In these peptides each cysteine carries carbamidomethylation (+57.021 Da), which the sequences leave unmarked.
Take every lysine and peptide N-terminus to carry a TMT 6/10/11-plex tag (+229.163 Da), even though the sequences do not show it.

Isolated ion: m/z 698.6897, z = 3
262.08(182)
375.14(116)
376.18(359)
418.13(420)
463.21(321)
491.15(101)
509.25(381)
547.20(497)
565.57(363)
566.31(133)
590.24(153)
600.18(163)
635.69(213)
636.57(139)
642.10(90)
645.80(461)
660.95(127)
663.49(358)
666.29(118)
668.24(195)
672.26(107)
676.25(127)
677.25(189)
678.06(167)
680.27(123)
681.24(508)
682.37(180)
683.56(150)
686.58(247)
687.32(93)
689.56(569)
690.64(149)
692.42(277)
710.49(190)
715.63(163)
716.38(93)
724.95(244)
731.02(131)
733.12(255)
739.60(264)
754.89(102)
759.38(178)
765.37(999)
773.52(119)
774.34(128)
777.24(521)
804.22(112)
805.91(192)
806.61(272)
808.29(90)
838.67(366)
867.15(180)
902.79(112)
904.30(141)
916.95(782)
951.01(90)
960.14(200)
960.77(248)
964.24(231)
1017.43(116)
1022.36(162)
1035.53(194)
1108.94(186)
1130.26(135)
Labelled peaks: {"y2": 262.08, "y4": 418.13, "y5": 547.20, "y7": 733.12, "y8": 804.22, "y9": 964.24, "y13++": 689.56, "b8": 1017.43, "b8++": 509.25, "b9++": 565.57, "b10++": 645.80, "b11++": 681.24, "b12++": 724.95, "b13++": 774.34, "b14++": 838.67, "b16++": 916.95, "b13-H2O++": 765.37, "b7 or y17++": 904.30}
Sequences that fit:
1. GVDSQGMLLCASVEGVSR (confident, 99%)
Formula: C83[13C]4H149N24[15N]O30S2
Calculated mass: 2093.0448 Da
Precursor mass error: +1.2 ppm
Intensity explained: 45%
Backbone bonds with an ion: 9 of 17
From protein: Tyrosine--tRNA ligase, cytoplasmic (Yars1, Q91WQ3)
Neutral mass: 2093.047 Da
Residues whose order the peaks leave open: G1-Q5, G6-L8, G15-V16, S17-R18

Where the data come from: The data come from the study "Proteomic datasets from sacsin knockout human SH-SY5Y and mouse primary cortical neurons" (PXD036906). Species sampled: Mus musculus. The enzyme used for digestion was trypsin. The method of fragmentation was CID. Fragment masses are of low resolution, good to about 0.5 m/z.